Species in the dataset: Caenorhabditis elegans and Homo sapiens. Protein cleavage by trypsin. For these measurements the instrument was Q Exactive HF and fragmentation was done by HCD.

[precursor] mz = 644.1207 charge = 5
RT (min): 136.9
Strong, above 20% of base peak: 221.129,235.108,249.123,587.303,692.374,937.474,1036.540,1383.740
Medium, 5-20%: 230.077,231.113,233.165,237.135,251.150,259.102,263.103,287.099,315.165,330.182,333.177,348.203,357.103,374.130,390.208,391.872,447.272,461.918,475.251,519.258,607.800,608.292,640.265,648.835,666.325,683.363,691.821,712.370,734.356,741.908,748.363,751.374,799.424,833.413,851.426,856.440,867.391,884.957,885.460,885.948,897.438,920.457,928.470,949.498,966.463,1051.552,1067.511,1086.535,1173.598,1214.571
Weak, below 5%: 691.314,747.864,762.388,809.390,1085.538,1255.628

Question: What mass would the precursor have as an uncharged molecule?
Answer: That works out to 3215.567 Da: (m/z − 1.00728) × 5.

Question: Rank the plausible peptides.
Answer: FTVNLHTNTADFSGNDVPLHVSVRFDEGK
Certainty: 0.99

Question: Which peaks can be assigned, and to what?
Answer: a2 = 221.129; internal ND = 230.077; b2-H2O = 231.113; internal FS = 235.108; internal HV = 237.135; b2 = 249.123; internal LH = 251.150; internal SGN = 259.102; internal DF = 263.103; internal GND = 287.099; y3-H2O = 315.165; b3-H2O = 330.182; y3 = 333.177; internal PLH = 348.203; internal SGND = 374.130; y10^3 = 391.872; internal VPLH = 447.272; y12^3 = 461.918; y10^2 = 587.303; b11^2 = 607.800; y12-H2O^2 = 683.363; y12^2 = 692.374; y13^2 = 741.908; y6 = 751.374; y14^2 = 799.424; y7-NH3 = 833.413; y15^2 = 856.440; y16^2 = 884.957; y16^2 13C = 885.460; y17^2 = 928.470; y8 = 937.474; y9 = 1036.540; y10 = 1173.598; b11 = 1214.571; y12 = 1383.740

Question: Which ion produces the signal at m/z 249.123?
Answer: At m/z 249.123: b2, corresponding to the first 2 residues (FT), charge 1+.

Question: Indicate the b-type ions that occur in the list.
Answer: b2 and b11.

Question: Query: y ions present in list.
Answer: y3, y6, y8, y9, y10, y12, y13, y14, y15, y16 and y17.